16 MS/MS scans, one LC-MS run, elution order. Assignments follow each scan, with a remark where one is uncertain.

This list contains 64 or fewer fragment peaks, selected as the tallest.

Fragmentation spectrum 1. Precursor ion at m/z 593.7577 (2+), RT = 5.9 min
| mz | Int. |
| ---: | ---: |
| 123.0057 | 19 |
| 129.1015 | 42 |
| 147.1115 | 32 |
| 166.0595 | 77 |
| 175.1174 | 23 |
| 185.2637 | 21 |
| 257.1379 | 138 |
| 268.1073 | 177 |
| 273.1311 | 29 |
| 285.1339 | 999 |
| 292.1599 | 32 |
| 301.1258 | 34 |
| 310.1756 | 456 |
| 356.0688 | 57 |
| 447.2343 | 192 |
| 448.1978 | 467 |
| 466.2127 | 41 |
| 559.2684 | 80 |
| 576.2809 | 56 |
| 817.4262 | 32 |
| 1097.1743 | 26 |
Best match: unknown

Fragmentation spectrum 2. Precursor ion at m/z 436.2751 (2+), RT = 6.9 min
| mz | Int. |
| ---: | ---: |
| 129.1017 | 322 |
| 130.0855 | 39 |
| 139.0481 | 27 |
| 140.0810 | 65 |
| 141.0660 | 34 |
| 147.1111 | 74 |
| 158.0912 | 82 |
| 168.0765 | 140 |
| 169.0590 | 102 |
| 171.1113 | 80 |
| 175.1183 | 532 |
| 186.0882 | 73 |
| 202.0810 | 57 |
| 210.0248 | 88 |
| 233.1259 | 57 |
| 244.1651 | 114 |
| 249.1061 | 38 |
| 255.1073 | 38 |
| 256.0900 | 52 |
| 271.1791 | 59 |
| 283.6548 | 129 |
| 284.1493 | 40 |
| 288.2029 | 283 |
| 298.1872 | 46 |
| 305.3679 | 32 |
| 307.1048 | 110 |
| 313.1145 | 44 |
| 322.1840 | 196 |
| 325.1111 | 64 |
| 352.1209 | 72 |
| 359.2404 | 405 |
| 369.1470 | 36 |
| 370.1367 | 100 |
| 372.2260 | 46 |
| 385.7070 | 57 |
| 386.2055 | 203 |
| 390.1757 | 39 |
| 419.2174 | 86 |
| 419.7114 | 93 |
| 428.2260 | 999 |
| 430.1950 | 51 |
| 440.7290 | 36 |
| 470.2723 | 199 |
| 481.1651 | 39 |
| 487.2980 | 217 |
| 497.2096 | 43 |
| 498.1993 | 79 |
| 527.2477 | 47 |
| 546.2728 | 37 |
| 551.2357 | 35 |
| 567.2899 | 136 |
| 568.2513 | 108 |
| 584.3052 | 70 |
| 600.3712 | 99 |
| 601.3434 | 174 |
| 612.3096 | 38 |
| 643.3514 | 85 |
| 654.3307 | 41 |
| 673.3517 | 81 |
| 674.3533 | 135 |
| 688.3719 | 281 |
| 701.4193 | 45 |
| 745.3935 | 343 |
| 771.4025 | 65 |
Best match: not identified
Several fragments fit a peptide of similar m/z: QGSNQAIR/2 at m/z 437.23, with y1 (175.1183) | b2 (186.0882) | y2 (288.2029) | y3 (359.2404) | y4 (487.2980) | y5 (601.3434) | y6 (688.3719) | y7 (745.3935)

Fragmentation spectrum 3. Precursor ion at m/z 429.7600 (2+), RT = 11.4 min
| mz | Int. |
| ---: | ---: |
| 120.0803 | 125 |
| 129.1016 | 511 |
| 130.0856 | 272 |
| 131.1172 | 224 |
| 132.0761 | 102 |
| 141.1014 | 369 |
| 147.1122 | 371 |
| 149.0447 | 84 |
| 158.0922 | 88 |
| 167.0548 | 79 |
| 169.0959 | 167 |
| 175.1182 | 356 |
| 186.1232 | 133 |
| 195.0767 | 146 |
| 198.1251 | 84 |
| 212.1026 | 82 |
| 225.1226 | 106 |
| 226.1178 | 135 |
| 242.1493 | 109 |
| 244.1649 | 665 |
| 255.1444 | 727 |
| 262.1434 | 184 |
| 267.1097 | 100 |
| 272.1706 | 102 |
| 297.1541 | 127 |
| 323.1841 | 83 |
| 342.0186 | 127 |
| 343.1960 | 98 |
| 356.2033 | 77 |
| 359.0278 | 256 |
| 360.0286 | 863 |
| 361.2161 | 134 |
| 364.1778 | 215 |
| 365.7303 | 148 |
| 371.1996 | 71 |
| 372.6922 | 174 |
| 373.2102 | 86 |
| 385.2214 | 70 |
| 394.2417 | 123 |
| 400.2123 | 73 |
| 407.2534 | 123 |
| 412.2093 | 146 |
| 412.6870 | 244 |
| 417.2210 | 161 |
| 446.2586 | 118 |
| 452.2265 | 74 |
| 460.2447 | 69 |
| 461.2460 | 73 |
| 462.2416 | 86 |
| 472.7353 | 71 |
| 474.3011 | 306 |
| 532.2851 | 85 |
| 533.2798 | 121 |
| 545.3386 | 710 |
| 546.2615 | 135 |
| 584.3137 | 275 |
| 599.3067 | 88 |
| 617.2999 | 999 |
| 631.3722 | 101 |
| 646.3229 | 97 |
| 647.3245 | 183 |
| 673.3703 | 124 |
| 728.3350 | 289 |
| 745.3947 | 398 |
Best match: KGQGNKVK
P(correct): 30%
Matched peaks: y5 (545.3386) | y1-H2O (129.1016) | y1 (147.1122) | y1-NH3 (130.0856) | b2-NH3 (169.0959) | b2 (186.1232) | b3-NH3 (297.1541) | b4 (371.1996)

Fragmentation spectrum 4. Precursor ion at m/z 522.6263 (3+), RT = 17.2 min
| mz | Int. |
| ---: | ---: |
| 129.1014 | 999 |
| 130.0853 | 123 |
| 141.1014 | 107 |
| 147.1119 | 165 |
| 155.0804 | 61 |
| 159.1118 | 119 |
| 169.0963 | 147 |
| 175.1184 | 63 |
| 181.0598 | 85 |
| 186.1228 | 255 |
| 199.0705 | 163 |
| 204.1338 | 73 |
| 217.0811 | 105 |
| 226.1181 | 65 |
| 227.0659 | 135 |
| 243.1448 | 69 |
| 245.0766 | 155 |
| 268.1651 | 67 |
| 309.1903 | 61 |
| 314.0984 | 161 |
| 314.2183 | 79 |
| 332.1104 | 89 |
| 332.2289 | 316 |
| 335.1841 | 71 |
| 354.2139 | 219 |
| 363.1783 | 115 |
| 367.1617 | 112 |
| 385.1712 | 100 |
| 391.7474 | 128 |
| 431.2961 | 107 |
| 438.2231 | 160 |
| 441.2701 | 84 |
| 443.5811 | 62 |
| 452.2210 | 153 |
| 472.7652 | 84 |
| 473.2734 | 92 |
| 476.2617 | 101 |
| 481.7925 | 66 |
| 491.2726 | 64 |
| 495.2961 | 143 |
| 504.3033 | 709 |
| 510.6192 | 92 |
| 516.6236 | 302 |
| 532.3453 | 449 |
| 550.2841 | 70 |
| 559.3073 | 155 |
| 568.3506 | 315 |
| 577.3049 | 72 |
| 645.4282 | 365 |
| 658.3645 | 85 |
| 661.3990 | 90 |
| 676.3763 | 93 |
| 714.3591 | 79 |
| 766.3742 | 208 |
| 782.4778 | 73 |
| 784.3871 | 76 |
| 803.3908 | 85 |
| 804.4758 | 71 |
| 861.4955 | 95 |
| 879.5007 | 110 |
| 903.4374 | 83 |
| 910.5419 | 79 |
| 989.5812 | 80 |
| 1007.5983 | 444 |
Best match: none found

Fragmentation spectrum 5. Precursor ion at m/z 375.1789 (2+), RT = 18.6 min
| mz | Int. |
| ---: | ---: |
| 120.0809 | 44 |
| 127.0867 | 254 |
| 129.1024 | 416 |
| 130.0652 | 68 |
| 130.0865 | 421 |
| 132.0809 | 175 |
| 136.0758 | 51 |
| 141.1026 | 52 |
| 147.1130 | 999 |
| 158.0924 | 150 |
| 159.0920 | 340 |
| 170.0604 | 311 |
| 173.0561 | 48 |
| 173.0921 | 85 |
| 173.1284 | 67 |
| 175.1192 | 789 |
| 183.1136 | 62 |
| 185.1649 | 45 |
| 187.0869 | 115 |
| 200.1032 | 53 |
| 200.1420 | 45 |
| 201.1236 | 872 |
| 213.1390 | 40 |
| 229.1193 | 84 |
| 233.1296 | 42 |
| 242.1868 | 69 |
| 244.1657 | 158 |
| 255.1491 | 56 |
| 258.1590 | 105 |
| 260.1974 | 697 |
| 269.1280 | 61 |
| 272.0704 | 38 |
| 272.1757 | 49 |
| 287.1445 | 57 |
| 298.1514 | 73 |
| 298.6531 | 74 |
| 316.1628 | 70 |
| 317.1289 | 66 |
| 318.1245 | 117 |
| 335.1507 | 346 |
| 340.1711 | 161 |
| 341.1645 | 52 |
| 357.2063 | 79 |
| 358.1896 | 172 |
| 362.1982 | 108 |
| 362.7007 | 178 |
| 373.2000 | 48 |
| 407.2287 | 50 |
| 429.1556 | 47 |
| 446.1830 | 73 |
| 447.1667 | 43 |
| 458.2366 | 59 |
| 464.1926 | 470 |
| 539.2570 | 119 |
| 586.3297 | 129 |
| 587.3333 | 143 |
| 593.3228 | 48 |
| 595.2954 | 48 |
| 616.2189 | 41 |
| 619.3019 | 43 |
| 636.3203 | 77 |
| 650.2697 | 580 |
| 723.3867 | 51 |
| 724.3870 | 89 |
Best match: none found

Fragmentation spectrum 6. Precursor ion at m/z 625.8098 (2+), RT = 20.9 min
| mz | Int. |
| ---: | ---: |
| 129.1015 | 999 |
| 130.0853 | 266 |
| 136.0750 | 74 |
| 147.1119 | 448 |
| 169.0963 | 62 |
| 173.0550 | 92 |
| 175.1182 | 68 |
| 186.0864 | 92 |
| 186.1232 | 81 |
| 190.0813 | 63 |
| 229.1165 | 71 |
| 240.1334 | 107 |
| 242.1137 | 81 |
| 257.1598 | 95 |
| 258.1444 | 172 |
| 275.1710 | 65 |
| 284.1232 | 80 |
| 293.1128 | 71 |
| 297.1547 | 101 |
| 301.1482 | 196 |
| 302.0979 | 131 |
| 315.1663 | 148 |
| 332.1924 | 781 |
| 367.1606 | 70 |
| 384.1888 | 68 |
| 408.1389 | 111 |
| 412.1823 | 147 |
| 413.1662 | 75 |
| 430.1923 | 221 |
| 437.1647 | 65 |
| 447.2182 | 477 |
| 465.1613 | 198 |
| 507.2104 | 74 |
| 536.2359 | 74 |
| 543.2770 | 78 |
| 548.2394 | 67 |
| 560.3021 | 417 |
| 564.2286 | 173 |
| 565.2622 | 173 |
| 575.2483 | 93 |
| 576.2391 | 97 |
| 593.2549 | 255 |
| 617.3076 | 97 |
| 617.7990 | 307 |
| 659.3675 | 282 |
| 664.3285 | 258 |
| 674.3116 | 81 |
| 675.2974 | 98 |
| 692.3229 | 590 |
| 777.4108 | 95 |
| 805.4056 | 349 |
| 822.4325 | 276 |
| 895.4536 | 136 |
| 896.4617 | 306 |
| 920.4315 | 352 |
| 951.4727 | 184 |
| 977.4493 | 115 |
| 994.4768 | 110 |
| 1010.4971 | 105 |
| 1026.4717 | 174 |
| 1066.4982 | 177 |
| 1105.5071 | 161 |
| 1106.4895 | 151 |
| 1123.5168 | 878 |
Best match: KEDGVSSLC(+57.02)QK
P(correct): 55%
Alternative assignments: EEFTSGGPLGQK isolated at M+1 15%
The evidence is split between these peptides.
Matched peaks, taking the likeliest candidate: y1-H2O (129.1015) | y1 (147.1119) | y1-NH3 (130.0853) | b4 (430.1923) | b2 (258.1444) | b4-H2O (412.1823) | b2-H2O (240.1334) | y5-H2O (617.3076) | y2-H2O (257.1598) | b4-NH3 (413.1662) | y2 (275.1710)

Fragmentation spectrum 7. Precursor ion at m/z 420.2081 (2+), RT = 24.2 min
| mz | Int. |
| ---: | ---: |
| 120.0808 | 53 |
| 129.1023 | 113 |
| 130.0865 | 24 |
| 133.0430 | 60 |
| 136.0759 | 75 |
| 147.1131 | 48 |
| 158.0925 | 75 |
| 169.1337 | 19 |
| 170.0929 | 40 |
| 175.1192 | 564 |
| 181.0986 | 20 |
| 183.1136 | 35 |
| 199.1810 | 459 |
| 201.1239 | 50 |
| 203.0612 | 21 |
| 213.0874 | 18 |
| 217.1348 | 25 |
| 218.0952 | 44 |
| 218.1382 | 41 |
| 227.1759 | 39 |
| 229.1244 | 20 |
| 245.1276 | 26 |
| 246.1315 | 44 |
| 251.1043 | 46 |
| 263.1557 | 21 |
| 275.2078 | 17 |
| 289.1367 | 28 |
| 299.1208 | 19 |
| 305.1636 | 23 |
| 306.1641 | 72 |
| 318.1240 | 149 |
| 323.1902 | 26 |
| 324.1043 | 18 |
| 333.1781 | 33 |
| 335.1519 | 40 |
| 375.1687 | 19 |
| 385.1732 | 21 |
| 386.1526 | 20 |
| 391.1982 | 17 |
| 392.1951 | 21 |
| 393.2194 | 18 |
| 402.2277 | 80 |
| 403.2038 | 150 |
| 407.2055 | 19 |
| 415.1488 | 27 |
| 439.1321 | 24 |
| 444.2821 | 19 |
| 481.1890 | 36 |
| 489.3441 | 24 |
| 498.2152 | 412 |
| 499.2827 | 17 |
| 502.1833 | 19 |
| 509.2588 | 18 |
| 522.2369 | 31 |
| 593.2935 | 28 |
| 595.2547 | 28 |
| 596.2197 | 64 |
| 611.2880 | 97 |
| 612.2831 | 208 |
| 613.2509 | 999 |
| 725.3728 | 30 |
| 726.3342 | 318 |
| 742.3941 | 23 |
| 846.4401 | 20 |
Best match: unassigned

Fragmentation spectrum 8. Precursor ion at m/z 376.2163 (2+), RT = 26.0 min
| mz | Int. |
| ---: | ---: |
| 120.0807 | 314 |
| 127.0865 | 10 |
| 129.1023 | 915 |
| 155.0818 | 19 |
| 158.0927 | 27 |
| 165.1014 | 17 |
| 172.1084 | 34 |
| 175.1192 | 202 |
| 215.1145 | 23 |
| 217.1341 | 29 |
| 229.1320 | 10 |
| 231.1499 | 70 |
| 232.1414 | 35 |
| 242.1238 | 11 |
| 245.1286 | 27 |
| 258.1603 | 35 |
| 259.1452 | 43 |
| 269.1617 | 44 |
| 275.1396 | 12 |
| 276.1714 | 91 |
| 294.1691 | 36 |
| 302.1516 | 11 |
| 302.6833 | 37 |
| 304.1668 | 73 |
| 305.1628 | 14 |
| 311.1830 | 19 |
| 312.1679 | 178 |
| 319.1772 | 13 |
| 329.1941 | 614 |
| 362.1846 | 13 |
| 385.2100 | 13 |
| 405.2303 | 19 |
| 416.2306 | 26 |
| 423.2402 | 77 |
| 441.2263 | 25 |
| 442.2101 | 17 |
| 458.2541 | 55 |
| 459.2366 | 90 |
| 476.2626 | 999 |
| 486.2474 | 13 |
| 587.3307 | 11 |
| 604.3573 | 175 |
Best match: none found

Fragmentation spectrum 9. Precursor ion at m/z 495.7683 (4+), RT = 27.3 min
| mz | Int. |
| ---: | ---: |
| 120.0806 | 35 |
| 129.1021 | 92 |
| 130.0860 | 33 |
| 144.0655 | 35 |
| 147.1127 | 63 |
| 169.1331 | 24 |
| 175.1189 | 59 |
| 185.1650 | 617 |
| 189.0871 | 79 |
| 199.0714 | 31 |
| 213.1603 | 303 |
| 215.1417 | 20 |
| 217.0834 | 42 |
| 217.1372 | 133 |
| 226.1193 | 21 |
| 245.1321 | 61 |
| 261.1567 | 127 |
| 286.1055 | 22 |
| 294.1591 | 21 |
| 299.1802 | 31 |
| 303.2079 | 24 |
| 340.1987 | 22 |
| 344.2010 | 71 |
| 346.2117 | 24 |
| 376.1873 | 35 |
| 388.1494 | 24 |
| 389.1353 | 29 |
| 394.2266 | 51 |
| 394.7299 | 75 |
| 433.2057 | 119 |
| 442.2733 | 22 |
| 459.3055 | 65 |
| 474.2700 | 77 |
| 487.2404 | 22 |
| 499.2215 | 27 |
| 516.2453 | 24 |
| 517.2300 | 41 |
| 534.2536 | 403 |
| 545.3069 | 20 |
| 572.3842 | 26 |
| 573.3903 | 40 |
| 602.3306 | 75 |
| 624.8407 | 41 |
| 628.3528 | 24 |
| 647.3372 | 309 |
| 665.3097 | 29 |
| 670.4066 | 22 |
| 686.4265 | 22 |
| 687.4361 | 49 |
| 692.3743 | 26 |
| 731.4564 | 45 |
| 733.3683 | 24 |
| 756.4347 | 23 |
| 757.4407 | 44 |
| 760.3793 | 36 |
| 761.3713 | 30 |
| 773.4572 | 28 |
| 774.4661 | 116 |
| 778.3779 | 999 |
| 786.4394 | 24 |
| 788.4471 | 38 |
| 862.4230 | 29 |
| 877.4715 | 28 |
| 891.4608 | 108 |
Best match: no confident match

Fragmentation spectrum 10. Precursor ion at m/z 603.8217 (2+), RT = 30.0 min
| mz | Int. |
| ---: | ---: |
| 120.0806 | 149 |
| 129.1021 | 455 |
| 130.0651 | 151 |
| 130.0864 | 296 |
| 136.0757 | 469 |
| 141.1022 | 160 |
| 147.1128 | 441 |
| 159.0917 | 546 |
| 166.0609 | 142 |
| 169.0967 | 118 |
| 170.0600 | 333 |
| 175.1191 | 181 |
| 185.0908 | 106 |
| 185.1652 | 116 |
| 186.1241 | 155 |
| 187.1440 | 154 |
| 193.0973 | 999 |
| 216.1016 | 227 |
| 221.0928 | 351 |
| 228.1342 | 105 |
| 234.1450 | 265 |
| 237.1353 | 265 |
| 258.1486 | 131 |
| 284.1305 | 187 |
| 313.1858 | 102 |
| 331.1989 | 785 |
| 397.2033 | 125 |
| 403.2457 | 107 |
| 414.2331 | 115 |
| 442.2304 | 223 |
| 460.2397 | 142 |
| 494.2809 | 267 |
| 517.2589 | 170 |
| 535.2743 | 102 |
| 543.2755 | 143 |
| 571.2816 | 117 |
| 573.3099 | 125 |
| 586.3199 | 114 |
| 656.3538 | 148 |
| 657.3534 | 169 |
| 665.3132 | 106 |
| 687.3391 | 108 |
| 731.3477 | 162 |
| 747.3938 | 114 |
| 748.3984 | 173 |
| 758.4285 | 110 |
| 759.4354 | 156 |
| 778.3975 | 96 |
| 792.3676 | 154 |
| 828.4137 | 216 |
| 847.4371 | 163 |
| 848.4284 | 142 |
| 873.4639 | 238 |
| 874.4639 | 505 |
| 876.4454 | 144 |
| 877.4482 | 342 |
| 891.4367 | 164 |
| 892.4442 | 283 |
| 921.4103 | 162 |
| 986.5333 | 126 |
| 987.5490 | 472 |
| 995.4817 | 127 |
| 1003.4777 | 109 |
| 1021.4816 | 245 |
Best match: not identified

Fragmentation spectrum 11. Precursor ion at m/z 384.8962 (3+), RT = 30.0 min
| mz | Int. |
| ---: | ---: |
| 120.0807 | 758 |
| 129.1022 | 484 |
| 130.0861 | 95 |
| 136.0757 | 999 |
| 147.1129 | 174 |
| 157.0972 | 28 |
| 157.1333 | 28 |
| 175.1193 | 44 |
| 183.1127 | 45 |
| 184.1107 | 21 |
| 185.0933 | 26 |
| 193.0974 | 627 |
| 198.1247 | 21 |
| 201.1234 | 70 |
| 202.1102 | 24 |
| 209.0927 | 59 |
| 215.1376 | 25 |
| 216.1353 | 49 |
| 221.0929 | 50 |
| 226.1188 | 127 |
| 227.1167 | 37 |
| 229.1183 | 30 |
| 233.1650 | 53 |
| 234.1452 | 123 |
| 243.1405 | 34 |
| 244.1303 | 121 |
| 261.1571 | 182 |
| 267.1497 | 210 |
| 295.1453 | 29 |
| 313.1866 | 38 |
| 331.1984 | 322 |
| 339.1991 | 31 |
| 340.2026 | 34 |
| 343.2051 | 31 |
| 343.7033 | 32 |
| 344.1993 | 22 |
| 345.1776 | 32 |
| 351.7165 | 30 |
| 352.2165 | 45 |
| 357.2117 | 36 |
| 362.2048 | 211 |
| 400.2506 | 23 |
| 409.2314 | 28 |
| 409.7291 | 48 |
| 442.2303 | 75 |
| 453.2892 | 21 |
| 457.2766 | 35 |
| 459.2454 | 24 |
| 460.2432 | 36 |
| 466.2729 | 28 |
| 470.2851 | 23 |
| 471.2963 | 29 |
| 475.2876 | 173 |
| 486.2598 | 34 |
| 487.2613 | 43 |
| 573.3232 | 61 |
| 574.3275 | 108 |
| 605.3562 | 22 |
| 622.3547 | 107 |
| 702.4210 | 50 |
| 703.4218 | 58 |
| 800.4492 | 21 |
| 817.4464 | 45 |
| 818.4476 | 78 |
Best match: none found

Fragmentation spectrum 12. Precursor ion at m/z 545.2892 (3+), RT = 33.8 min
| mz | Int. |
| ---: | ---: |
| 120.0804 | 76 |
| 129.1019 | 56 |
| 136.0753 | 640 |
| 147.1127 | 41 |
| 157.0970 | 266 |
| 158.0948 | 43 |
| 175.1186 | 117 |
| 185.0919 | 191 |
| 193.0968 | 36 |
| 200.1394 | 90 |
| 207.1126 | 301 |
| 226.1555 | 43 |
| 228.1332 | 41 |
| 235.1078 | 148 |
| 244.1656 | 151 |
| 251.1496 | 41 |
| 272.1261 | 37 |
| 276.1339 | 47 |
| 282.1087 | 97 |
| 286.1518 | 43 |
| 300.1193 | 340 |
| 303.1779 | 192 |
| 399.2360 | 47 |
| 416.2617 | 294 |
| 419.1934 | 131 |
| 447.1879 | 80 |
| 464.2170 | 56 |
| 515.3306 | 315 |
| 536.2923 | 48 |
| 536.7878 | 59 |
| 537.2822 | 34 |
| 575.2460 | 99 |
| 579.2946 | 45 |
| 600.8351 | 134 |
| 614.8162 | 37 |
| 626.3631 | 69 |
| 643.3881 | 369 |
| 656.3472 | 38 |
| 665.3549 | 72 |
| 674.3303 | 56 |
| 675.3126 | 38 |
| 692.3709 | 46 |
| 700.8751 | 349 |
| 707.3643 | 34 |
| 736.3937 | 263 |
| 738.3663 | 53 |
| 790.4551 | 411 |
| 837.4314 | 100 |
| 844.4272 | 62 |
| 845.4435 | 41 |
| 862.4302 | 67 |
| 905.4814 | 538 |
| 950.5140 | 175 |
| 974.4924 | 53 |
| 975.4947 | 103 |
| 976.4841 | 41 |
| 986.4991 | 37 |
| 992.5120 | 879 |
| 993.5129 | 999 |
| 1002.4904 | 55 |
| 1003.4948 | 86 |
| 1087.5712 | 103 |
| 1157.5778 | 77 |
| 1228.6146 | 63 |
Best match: unknown

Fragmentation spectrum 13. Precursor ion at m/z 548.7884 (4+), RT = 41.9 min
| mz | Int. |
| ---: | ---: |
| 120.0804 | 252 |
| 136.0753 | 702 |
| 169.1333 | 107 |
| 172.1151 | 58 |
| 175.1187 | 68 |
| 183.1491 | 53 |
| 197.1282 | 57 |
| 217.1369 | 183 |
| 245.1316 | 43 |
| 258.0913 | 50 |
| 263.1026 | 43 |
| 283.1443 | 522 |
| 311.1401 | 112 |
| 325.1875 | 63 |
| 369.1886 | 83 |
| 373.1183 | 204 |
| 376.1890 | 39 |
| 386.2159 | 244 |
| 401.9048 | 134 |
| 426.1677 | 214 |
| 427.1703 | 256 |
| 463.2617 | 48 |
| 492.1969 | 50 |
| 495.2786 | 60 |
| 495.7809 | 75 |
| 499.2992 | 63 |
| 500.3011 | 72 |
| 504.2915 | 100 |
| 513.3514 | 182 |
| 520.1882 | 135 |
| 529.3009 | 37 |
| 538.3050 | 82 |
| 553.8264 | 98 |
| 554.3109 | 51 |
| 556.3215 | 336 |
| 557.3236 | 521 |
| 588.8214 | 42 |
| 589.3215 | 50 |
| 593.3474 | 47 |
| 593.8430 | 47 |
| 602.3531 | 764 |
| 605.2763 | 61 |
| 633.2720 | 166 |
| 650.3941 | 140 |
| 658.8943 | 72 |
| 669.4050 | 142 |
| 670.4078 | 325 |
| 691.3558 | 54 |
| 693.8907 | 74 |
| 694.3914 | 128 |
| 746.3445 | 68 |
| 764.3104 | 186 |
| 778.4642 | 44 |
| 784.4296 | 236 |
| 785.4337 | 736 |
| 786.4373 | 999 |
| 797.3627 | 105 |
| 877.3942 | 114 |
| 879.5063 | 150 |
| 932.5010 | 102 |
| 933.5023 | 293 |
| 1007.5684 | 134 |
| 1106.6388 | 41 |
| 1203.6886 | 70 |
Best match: unidentified
Several fragments fit a peptide of similar m/z: YFDLGLPNR/2 at m/z 547.79, with y1 (175.1187) | b2 (311.1401) | y3 (386.2159) | b3 (426.1677) | y4 (499.2992) | y5 (556.3215) | y6 (669.4050) | y7 (784.4296)

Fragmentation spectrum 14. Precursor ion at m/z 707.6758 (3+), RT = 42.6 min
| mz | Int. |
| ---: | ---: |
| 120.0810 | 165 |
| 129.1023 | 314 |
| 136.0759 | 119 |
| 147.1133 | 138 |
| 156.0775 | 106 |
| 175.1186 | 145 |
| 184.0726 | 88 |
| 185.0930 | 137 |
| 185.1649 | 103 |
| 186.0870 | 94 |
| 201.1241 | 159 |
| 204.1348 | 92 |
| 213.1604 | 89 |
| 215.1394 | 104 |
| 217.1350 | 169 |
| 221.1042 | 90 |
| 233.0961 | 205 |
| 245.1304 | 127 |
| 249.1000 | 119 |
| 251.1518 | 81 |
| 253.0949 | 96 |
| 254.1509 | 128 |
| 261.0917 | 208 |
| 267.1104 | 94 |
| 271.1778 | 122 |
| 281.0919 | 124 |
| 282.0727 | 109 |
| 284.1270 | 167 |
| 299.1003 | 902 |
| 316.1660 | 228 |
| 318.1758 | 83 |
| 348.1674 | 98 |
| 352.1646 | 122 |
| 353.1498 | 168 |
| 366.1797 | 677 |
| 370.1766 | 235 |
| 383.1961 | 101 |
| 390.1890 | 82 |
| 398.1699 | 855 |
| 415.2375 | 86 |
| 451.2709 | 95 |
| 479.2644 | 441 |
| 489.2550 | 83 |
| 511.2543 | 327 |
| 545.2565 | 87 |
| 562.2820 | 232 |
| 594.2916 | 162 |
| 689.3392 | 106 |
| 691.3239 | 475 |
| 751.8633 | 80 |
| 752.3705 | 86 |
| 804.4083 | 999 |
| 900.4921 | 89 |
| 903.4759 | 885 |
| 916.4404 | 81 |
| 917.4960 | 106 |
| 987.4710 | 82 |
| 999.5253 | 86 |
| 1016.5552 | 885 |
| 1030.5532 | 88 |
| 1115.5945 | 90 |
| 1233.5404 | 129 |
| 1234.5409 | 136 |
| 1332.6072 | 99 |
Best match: none found

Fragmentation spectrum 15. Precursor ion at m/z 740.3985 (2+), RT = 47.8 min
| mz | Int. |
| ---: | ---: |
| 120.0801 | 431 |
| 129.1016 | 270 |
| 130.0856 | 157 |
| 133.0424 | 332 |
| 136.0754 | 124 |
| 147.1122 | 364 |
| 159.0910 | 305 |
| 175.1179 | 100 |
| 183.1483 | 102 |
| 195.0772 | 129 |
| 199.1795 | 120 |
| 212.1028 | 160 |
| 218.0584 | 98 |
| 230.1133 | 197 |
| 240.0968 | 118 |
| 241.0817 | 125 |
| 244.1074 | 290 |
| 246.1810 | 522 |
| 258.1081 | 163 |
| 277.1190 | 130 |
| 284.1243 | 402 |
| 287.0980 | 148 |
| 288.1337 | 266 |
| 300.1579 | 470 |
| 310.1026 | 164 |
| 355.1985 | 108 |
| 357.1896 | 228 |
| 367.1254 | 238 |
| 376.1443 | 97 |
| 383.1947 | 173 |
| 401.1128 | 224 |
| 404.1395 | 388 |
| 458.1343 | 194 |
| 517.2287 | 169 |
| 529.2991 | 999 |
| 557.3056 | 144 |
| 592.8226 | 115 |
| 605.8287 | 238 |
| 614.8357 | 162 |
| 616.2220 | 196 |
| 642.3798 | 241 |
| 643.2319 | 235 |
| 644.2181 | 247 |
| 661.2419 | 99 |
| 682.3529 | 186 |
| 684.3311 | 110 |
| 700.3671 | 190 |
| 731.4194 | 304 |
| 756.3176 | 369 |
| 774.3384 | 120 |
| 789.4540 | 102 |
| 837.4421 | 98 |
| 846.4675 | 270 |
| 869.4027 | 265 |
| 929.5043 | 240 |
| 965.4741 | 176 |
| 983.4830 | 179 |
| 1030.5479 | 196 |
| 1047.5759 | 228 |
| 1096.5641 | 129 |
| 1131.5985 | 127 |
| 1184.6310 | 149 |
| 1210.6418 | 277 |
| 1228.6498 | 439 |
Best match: no peptide assigned

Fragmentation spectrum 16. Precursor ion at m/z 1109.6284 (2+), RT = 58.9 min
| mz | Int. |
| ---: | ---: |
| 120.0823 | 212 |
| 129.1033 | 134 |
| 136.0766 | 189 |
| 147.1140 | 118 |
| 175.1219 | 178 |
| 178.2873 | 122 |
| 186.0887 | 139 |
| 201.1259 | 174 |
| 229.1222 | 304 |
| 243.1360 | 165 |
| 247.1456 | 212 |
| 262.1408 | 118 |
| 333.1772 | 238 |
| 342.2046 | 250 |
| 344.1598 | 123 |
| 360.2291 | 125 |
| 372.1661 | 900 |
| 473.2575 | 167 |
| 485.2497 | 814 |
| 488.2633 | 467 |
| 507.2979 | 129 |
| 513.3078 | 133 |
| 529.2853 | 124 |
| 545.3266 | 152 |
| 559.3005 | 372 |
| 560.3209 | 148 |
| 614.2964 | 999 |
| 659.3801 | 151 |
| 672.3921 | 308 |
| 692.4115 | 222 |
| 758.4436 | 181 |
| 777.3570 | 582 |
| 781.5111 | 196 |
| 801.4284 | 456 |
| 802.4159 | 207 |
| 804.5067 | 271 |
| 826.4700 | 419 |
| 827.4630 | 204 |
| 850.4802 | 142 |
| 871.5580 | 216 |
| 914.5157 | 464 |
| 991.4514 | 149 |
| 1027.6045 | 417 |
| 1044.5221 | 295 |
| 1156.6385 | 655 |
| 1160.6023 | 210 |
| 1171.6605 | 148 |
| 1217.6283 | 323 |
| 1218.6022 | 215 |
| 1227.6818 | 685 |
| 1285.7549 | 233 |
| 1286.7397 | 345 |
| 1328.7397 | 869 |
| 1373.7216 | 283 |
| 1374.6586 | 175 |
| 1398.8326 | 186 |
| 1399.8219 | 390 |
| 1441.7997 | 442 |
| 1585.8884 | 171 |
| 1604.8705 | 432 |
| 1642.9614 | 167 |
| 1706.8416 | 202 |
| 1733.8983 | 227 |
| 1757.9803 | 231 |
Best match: no peptide assigned

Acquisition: The sample analysed here came from Mus musculus. Proteolytic enzyme: trypsin. Spectra from Orbitrap Fusion Lumos, fragmentation method HCD.